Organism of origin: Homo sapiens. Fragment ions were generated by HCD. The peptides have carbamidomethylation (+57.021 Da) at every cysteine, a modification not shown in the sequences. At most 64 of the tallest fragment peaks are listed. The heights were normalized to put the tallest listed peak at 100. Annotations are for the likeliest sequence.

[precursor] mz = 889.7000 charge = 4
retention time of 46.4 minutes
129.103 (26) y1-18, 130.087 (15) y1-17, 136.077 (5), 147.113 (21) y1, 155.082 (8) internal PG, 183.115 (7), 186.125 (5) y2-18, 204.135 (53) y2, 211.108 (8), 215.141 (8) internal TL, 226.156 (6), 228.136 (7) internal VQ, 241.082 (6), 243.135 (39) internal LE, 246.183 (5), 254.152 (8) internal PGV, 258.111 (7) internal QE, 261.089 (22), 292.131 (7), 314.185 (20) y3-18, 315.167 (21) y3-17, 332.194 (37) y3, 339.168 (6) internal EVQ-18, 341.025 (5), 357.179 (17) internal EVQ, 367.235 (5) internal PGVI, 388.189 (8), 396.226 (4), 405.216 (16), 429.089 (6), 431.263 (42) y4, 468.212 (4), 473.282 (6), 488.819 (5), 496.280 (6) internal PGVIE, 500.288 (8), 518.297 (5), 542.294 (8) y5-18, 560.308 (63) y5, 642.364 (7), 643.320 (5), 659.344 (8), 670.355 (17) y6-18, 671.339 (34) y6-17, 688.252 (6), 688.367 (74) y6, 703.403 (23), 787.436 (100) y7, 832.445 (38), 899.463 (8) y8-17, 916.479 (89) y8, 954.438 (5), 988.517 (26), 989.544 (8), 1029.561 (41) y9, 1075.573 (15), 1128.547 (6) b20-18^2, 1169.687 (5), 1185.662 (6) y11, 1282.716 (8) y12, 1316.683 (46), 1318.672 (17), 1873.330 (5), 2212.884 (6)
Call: [Acetyl]-ITLLEPVEGEAAEELSRCFSPGVIEVQEVQGK, fairly confident
PTMs: acetylation on the N-terminus | Molecular formula: C155H251N39O54S | Error: -3.0 ppm | Bond coverage: 11 of 31 | Taxon: Homo sapiens | Residues the ladder does not order: I1-S20, G22-V23